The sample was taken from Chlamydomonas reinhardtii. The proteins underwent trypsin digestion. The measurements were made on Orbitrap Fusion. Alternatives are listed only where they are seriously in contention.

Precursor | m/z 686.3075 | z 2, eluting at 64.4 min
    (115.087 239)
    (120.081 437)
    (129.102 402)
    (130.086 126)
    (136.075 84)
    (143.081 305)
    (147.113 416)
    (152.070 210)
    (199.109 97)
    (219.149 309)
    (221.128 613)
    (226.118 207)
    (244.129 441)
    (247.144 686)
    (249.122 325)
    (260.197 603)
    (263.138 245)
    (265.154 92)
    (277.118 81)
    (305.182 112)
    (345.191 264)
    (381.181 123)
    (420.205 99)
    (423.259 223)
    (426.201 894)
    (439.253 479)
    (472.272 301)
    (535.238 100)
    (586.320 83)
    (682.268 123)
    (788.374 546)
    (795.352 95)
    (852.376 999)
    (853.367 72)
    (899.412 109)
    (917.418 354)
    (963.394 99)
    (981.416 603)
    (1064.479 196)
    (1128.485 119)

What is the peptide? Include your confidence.
#1 AATFEGLM[Oxidation]DDASK, probability 0.99

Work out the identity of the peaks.
y8 = 852.38, y9 = 981.42, y8-CH4SO = 788.37, b3 = 244.13, immonium F = 120.08, y1 = 147.11, y1-H2O = 129.10, y9-CH4SO = 917.42, b2 = 143.08, a2 = 115.09, b3-H2O = 226.12, y1-NH3 = 130.09, y6 = 682.27, y10 = 1128.49, y3 = 305.18, y5 = 535.24, y4 = 420.21, y7 = 795.35